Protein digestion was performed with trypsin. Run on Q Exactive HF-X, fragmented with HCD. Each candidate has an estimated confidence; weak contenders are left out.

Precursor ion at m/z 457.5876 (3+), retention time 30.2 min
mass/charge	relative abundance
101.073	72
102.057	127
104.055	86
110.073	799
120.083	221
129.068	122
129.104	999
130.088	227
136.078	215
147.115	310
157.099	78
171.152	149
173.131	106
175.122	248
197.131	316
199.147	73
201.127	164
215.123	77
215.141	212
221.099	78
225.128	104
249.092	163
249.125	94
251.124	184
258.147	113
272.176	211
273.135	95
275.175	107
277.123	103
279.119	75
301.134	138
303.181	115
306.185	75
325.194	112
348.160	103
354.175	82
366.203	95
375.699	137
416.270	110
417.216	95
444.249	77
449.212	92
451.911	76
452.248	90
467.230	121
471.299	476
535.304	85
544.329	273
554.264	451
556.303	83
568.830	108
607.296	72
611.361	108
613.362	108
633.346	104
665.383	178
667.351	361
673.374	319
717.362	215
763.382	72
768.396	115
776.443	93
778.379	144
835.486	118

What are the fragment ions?
101.07 [imm(Q)]; 102.06 [imm(E)]; 104.06 [imm(M)]; 110.07 [imm(H)]; 120.08 [imm(F)]; 129.10 [y1-H2O]; 130.09 [y1-NH3]; 147.12 [y1]; 258.15 [y2-NH3]; 275.18 [y2]; 348.16 [internal FEA]; 451.91 [prec-NH3^3+]; 452.25 [prec-NH3^3+ isotope]; 471.30 [y4]; 556.30 [y10^2+]; 607.30 [b5]; 665.38 [y6]; 763.38 [b7]; 835.49 [y8]

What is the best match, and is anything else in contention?
1. KMFEAVGHPVQK: 99%